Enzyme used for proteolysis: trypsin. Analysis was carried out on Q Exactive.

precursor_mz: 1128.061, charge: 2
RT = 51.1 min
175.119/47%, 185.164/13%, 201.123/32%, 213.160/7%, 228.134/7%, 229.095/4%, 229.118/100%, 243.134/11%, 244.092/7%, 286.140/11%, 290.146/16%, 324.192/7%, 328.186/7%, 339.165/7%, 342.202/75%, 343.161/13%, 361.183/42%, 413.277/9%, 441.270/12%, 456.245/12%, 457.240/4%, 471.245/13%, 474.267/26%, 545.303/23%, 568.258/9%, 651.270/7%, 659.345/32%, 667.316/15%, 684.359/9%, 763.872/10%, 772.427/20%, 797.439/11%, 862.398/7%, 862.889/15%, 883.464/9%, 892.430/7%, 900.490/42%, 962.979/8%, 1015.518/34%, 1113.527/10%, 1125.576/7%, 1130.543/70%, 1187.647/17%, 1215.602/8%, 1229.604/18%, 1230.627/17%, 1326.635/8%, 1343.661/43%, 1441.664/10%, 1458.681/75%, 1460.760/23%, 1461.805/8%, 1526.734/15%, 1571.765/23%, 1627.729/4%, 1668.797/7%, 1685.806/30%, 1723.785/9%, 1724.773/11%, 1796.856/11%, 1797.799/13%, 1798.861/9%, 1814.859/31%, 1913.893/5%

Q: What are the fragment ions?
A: 175.119 y1 | 185.164 internal-LV-CO | 201.123 a2 | 213.160 internal-LV | 228.134 internal-NL | 229.118 b2 | 243.134 internal-EL | 244.092 internal-EN | 290.146 y2 | 324.192 b3-H2O | 342.202 b3 | 343.161 internal-VEN | 361.183 y3 | 413.277 a4 | 441.270 b4 | 456.245 internal-LVEN | 457.240 y4-NH3 | 471.245 internal-ELVE | 474.267 y4 | 545.303 y5 | 659.345 y6 | 684.359 b6 | 772.427 y7 | 797.439 b7 | 883.464 y8-NH3 | 900.490 y8 | 1015.518 y9 | 1113.527 y10-NH3 | 1125.576 b10 | 1130.543 y10 | 1229.604 y11 | 1326.635 y12-NH3 | 1343.661 y12 | 1441.664 y13-NH3 | 1458.681 y13 | 1571.765 y14 | 1668.797 y15-NH3 | 1685.806 y15 | 1796.856 y16-H2O | 1814.859 y16

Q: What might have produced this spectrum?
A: VELVENLDNVDDQLNALADR
Confidence in the match: 99%

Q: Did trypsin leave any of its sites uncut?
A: It has none.

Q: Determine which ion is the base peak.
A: That's b2 at m/z 229.118, in other words the first 2 residues (VE), charge 1+.

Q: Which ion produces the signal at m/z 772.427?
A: The peak at m/z 772.427 is assigned to y7, which represents the last 7 residues (LNALADR), charge 1+.

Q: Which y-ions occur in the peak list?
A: y1, y2, y3, y4, y5, y6, y7, y8, y9, y10, y11, y12, y13, y14, y15 and y16.